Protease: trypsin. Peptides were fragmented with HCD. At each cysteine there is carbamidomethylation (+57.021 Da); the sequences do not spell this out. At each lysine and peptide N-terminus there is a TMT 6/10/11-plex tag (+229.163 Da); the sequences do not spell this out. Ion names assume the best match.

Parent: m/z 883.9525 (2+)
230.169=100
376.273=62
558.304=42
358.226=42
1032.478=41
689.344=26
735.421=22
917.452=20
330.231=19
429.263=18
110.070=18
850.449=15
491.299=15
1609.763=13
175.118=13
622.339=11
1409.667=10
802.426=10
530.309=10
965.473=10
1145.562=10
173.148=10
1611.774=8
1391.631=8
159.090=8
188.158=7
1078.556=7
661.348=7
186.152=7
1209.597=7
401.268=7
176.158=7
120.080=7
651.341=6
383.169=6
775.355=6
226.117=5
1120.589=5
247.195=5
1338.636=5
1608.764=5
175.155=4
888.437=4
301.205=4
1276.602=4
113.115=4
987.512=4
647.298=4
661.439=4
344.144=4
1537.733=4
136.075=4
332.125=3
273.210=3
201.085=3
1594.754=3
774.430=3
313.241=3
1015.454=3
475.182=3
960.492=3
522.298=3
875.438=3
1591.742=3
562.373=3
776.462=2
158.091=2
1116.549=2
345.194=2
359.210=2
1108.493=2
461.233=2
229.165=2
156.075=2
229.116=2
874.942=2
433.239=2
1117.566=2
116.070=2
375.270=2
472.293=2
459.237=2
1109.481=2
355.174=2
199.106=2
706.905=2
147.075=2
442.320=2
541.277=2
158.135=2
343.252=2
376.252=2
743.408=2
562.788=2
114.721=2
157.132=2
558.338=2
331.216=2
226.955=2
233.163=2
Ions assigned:
- 376.273: y1
- 491.299: y2
- 622.339: y3
- 735.421: y4
- 850.449: y5
- 965.473: y6
- 1078.556: y7
- 1209.597: y8
- 1338.636: y9
- 1409.667: y10
- 358.226: b1
- 429.263: b2
- 558.304: b3
- 689.344: b4
- 802.426: b5
- 917.452: b6
- 1032.478: b7
- 1145.562: b8
- 1276.602: b9
- 1391.631: b10
- 541.277: b3-17
- 1015.454: b7-17
- 330.231: a1
- 401.268: a2
- 530.309: a3
- 661.348: a4
- 774.430: a5
- 1117.566: a8
- 874.942: precursor-18(2+)
- 875.438: precursor-17(2+)
- 201.085: int AE
- 229.116: int LD
- 332.125: int AEM
- 344.144: int LDD
- 475.182: int MLDD
- 230.169: tag ion
Call: QAEMLDDLMDK 99%
PTMs: only the fixed ones
Molecular formula: C69[13C]8H129N15[15N]2O25S2
Theoretical neutral mass: 1765.8996 Da
Intensity explained: 69%
Bond coverage: 10 of 10
Neutral mass: 1765.890 Da
Residues the ladder does not order: none